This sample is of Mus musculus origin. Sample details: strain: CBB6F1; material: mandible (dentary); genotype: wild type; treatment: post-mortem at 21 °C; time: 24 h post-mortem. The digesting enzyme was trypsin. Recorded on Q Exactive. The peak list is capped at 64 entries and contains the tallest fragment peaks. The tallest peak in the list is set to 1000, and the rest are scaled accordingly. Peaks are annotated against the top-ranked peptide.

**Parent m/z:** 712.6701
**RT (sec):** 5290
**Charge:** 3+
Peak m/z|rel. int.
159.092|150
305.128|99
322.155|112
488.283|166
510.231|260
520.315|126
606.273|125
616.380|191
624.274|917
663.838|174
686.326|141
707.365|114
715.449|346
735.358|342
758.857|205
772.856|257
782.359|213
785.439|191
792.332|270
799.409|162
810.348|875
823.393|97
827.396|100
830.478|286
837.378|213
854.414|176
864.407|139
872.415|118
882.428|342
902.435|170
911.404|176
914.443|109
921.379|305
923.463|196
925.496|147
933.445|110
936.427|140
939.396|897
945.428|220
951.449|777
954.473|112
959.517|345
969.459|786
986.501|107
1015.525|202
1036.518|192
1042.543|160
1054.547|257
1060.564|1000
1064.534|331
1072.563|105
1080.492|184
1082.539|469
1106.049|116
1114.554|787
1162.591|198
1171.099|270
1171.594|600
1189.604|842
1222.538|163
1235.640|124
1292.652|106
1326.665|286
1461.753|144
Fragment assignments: b5 510.231; b6 624.274; b7 810.348; b8 939.396; b10 1222.538; b13^2 772.856; b14^2 837.378; y9-H2O 1082.539; y14-H2O^2 854.414; b8-H2O 921.379; b16-H2O^2 945.428; a7 782.359; a8 911.404; internal-PWKGHE 735.358; immonium W 159.092
Candidates, best first:
#1 HSEGVNWEPWKGHEFSIP	85%
Mods: none
Calculated monoisotopic mass: 2134.9861 Da
Error: +1.1 ppm
Explained intensity: 31%
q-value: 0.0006
Protein's organism: Mus musculus
Observed mass: 2134.988 Da
Specificity: one end was not made by the enzyme
Order not shown by the fragments: H1-V5, P9-W10, K11-H13, F15-P18